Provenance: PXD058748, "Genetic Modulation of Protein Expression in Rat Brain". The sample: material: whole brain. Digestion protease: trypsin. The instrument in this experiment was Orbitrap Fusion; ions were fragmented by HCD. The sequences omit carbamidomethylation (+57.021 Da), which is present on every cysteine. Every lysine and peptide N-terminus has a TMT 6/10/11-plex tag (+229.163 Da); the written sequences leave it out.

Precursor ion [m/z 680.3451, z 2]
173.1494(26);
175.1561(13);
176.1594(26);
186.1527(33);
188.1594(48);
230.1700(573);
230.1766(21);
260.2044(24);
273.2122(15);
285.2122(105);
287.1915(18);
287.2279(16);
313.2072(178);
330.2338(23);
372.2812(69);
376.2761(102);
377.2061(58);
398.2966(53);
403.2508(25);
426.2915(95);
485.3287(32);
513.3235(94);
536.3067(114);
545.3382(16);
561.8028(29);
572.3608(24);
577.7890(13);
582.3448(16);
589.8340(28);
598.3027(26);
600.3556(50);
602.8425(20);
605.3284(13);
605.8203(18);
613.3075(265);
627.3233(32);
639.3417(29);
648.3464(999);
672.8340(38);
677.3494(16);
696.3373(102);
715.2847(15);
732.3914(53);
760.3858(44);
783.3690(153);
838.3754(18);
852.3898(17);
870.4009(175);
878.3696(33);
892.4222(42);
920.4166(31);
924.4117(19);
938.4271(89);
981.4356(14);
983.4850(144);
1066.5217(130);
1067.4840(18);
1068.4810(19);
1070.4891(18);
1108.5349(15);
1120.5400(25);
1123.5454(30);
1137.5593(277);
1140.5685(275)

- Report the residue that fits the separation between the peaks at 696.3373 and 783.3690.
  The interval measures 87.0317 and matches serine (S), residue mass 87.0320.

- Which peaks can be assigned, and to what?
  376.28 y1 +K
536.31 y2 +C
696.34 y3 +C
783.37 y4 +S
870.40 y5 +S
983.49 y6 +L
377.21 b1 +M(ox)
852.39 y5-H2O
426.29 b2-CH4SO
513.32 b3-CH4SO
600.36 b4-CH4SO
760.39 b5-CH4SO
920.42 b6-CH4SO
648.35 precursor-CH4SO++
230.17 whole tag

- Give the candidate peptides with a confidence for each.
  1. M(ox)LSSCCK: 0.99